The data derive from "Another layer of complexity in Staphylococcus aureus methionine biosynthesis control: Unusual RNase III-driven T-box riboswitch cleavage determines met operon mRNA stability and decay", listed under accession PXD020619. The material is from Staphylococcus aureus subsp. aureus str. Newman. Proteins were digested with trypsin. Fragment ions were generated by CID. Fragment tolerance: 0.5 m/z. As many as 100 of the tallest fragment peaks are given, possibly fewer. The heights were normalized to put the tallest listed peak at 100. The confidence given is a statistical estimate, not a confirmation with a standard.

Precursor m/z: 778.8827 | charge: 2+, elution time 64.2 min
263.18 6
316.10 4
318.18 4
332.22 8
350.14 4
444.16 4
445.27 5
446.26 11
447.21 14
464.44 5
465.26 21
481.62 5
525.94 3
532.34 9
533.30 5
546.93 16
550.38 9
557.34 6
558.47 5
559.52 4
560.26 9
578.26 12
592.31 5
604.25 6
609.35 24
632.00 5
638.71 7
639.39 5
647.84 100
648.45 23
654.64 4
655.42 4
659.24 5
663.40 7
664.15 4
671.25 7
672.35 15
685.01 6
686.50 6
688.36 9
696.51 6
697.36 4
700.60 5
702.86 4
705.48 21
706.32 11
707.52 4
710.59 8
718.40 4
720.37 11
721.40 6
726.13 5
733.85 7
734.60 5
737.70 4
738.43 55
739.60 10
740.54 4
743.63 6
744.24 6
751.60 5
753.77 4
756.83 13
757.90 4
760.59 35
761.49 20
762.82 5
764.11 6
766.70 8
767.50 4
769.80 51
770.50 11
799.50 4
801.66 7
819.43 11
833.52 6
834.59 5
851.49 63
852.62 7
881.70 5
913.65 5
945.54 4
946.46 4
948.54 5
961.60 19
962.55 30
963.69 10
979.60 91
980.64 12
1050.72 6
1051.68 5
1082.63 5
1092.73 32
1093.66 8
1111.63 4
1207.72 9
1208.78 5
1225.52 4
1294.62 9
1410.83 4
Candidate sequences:
- FDSDIQLEYNGKK, high, 99%
Mods: none
Mass error: -0.6 ppm
Matched intensity: 63%
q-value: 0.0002
Observed mass: 1555.751 Da
Fragment annotation: 263.18 (b2), 350.14 (b3), 446.26 (y4), 447.21 (b4-H2O), 465.26 (b4), 546.93 (y9^2), 550.38 (a5), 560.26 (b5-H2O), 578.26 (b5), 592.31 (y5-NH3), 609.35 (y5), 647.84 (y11^2), 688.36 (b6-H2O), 705.48 (y12^2), 720.37 (y6-H2O), 738.43 (y6), 739.60 (y6 isotope), 769.80 (prec-H2O^2), 819.43 (b7), 833.52 (y7-H2O), 851.49 (y7), 852.62 (y7 isotope), 948.54 (b8), 961.60 (y8-H2O), 962.55 (y8-NH3), 963.69 (y8-NH3 isotope), 979.60 (y8), 980.64 (y8 isotope), 1092.73 (y9), 1093.66 (y9 isotope), 1111.63 (b9), 1207.72 (y10), 1208.78 (y10 isotope), 1225.52 (b10), 1294.62 (y11), 1410.83 (b12)